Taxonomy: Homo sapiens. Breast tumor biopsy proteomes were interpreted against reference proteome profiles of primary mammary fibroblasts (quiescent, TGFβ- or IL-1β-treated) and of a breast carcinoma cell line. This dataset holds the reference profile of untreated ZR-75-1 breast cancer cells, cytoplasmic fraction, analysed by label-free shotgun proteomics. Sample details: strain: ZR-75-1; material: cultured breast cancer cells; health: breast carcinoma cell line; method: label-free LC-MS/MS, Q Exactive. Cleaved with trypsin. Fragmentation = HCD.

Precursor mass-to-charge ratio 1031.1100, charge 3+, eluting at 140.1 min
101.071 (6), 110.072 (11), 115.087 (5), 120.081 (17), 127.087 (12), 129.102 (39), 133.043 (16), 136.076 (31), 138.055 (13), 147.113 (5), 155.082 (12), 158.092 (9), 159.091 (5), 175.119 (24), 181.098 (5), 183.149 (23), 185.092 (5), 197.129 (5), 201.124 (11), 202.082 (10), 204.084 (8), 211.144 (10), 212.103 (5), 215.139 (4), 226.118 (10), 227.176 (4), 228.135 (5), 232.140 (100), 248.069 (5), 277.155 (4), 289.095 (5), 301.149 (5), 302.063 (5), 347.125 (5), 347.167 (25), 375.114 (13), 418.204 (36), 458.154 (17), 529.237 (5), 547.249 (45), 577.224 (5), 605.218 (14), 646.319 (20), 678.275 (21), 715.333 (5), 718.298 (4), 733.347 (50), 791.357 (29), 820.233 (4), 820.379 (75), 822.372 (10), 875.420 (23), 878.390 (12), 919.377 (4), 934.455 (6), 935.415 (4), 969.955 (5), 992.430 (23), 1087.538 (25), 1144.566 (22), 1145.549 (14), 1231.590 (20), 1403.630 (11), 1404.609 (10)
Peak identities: 175.12 [y1 +R], 232.14 [y2 +G], 347.17 [y3 +D], 418.20 [y4 +A], 547.25 [y5 +E], 646.32 [y6 +V], 733.35 [y7 +S], 820.38 [y8 +S], 1087.54 [y11 +GPL], 1144.57 [y12 +G], 1231.59 [y13 +S], 1403.63 [y15 +GD], 158.09 [y1-NH3], 529.24 [y5-H2O], 715.33 [y7-H2O], 127.09 [internal GP-CO], 155.08 [internal GP], 183.15 [internal PL-CO], 201.12 [internal LS], 202.08 [internal SGG], 211.14 [internal PL], 212.10 [internal GGP], 248.07 [internal SC(cam)], 289.10 [internal C(cam)Q], 301.15 [internal SGGV], 101.07 [imm. Q], 120.08 [imm. F], 133.04 [imm. C(cam)]
Interpretation: (carb)-MM(ox)C(cam)VGFLSGGVDSC(cam)QGDSGGPLSSVEADGR
Assignment confidence: 0.70
Next best: (carb)-M(ox)MC(cam)VGFLSGGVDSC(cam)QGDSGGPLSSVEADGR, 0.20
The doubt is over which residue is modified.
Neutral mass: 3090.308 Da